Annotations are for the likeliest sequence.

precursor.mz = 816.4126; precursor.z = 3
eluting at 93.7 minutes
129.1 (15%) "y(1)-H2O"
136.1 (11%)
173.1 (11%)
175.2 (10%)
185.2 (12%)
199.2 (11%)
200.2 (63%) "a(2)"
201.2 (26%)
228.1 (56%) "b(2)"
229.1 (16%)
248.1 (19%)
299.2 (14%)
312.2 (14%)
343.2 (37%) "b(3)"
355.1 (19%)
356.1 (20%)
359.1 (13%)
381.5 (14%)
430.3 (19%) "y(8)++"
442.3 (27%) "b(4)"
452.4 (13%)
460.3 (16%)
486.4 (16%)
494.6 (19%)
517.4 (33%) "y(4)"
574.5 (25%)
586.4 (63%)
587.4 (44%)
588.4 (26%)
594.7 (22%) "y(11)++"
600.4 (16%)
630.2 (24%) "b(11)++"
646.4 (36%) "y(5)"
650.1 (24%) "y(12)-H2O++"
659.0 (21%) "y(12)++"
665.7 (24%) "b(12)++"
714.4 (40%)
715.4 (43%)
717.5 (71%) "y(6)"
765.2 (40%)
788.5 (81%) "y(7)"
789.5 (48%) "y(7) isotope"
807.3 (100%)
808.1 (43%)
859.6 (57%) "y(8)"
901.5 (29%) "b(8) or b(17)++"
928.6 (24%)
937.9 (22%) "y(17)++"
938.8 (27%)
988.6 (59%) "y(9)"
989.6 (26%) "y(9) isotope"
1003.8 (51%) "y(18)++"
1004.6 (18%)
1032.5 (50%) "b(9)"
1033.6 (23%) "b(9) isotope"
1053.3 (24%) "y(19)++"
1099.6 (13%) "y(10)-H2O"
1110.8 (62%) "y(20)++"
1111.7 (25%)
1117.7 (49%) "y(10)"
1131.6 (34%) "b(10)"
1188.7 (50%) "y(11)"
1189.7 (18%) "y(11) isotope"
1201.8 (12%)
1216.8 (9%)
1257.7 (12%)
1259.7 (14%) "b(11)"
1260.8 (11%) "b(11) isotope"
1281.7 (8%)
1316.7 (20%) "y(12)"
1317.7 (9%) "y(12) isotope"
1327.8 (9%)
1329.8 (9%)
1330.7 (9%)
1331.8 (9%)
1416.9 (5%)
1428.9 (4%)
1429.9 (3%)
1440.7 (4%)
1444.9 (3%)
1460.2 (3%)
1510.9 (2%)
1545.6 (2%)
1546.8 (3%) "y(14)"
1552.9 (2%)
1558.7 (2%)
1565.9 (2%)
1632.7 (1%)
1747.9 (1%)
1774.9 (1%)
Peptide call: NLDVMKEAMVQAEEAAAEITRK (confidence 99%)
Mods: none
Formula: C102H175N29O36S2
Monoisotopic mass: 2446.2196 Da
Precursor error: -1.5 ppm
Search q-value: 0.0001
Species: Homo sapiens
Measured neutral mass: 2446.216 Da

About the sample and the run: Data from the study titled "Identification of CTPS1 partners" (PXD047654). Sample from Homo sapiens. Experimental condition: strain: HEK293T; material: cells; extract: GFP-Trap immunoprecipitate, on-bead tryptic digest. Proteolytic enzyme: trypsin. The fragmentation method was HCD, and the measurements were made on Orbitrap Fusion. The fragment scans are low resolution (about ±0.5 m/z).